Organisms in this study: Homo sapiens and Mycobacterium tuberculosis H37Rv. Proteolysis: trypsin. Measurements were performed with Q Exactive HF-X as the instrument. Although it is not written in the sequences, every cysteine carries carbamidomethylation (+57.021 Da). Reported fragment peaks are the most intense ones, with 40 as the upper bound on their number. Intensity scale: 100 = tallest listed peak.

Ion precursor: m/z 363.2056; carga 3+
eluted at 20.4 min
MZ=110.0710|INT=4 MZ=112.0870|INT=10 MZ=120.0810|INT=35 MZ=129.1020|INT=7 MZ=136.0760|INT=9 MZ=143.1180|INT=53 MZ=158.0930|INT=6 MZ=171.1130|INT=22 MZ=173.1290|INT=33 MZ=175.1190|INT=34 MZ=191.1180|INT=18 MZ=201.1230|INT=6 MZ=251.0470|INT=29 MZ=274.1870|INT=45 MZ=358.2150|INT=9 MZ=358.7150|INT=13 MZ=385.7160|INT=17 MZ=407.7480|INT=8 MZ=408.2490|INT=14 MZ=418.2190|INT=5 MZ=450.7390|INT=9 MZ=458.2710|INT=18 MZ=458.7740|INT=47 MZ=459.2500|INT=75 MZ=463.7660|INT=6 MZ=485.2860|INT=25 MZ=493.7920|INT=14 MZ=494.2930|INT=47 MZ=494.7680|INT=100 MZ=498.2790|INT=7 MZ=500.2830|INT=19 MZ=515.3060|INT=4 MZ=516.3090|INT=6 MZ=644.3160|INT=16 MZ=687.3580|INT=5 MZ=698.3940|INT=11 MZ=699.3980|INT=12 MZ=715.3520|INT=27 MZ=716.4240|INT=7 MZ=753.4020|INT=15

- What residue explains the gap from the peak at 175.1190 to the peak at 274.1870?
  The residue matching the gap of 99.0680 is valine (V), residue mass 99.0684.

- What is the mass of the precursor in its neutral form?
  The neutral mass is 1086.595 Da, from (m/z − 1.00728) × 3.

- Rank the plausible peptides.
  VAFNRPEVR, 99%

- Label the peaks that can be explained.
  imm R-NH3: 112.0870
imm F: 120.0810
a2: 143.1180
y1-NH3: 158.0930
b2: 171.1130
y1: 175.1190
y2: 274.1870
y6^2: 385.7160
internal FNR: 418.2190
y7-NH3^2: 450.7390
y7^2: 459.2500
y8^2: 494.7680
y4: 500.2830
y6-NH3: 753.4020

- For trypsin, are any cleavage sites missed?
  It has none.